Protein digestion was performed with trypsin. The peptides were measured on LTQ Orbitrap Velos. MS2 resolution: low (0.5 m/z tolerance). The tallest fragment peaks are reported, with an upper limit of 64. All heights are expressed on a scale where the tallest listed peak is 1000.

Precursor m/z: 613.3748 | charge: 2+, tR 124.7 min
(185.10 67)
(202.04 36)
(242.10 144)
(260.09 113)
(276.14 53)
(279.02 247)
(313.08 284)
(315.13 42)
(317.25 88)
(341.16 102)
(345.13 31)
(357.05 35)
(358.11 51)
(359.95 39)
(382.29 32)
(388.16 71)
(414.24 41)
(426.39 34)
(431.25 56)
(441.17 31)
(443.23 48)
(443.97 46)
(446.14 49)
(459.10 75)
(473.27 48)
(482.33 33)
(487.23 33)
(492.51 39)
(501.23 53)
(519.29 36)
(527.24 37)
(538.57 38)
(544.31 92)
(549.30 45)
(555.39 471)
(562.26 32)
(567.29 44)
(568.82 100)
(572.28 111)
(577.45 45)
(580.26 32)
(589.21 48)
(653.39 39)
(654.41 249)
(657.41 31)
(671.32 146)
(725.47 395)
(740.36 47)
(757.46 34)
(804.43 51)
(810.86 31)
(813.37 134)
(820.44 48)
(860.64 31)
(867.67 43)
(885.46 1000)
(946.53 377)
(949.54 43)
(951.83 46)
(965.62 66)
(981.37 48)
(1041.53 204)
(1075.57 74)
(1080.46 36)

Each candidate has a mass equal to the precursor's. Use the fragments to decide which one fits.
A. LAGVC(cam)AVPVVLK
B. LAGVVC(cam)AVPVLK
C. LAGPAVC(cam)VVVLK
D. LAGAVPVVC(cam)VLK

A, which is LAGVC(cam)AVPVVLK.

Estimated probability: 0.99
Annotation: {"b2": 185.10, "b3": 242.10, "y2": 260.09, "a4": 313.08, "b4": 341.16, "y4-NH3": 441.17, "y8^2+": 443.23, "a5": 473.27, "b5": 501.23, "a6": 544.31, "y5": 555.39, "b6": 572.28, "b7-H2O": 653.39, "y6": 654.41, "b7": 671.32, "y7": 725.47, "a8": 740.36, "y8": 885.46, "y10": 1041.53}